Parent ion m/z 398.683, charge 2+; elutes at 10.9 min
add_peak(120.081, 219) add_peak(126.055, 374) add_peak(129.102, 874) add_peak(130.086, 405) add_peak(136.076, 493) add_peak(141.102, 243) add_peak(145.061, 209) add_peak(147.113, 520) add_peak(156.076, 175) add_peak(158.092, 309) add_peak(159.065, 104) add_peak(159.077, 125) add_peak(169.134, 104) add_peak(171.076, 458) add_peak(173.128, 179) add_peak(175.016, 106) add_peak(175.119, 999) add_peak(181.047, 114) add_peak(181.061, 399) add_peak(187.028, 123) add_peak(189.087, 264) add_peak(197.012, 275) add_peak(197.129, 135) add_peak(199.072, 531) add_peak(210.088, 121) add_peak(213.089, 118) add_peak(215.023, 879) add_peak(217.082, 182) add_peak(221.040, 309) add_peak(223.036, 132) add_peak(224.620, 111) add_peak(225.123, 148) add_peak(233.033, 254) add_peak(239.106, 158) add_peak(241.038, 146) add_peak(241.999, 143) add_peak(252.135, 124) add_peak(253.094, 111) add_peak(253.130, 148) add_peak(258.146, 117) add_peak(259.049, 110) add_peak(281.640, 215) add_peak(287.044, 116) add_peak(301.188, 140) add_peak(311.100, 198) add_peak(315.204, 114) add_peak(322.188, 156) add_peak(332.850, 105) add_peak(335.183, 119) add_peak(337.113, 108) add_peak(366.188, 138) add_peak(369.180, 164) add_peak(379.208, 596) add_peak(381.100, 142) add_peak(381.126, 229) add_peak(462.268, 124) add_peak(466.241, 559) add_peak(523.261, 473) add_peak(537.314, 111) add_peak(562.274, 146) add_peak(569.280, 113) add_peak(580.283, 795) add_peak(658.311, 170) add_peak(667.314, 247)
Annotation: 175.119 y1 +R | 322.188 y2 +F | 379.208 y3 +G | 466.241 y4 +S | 523.261 y5 +G | 580.283 y6 +G | 667.314 y7 +S | 217.082 b2 +ES | 158.092 y1-NH3 | 224.620 y4-H2O 2+ | 253.130 y5-H2O 2+ | 562.274 y6-H2O | 281.640 y6-H2O 2+ | 199.072 b2-H2O | 189.087 a2 | 120.081 immonium F
Candidate sequences:
  ESGGSGFR | very high
Modifications: none; Molecular formula: C32H49N11O13; Calculated mass: 795.3511 Da; Backbone bonds with an ion: 7 of 7; Protein: Tyrosine-protein kinase ABL1 (ABL1, P00519); Order not shown by the fragments: none

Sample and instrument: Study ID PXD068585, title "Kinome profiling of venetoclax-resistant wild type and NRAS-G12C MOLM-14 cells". The biological source of the sample is Homo sapiens. The sample: strain: MOLM-14; material: cells; genotype: NRAS G12C; extract: multiplexed kinase inhibitor bead enrichment. Digested with trypsin. Fragment spectra were generated by HCD and measured on Q Exactive HF.